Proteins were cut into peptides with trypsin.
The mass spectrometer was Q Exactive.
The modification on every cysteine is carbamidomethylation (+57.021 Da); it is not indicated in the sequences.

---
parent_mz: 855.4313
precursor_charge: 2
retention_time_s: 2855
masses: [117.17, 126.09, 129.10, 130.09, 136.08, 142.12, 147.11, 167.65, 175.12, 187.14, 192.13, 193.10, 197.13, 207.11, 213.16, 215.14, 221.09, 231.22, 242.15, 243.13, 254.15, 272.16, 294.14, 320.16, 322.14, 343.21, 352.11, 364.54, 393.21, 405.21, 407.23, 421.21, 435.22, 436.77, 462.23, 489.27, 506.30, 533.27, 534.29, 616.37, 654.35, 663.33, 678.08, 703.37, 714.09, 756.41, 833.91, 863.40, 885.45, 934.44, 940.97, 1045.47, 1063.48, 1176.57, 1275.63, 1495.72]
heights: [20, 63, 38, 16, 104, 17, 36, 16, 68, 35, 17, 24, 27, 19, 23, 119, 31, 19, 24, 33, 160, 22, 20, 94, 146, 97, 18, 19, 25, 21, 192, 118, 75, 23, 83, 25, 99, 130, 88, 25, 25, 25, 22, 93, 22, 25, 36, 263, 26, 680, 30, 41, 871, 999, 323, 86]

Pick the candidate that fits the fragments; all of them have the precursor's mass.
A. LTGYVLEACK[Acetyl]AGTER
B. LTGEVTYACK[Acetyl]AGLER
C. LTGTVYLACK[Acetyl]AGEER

It's A: LTGYVLEACK[Acetyl]AGTER. Matched fragment ions of the b and y series: 15 for A, 4 for B and 4 for C.

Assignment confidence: 99%
Explained peaks:
mz,ion
126.09,immonium K(ac)-NH3
136.08,immonium Y
175.12,y1+
187.14,a2+
193.10,int(GY-CO)
197.13,b2-H2O+
213.16,int(VL)
215.14,b2+
221.09,int(GY)
242.15,int(K[Acetyl]A)
243.13,int(LE)
254.15,b3-H2O+
272.16,b3+
320.16,int(GYV)
322.14,int(TGY)
405.21,y3+
407.23,a4+
421.21,int(TGYV)
435.22,b4+
462.23,y4+
506.30,a5+
533.27,y5+
534.29,b5+
703.37,y6+
863.40,y7+
934.44,y8+
1045.47,y9-H2O+
1063.48,y9+
1176.57,y10+
1275.63,y11+
1495.72,y13+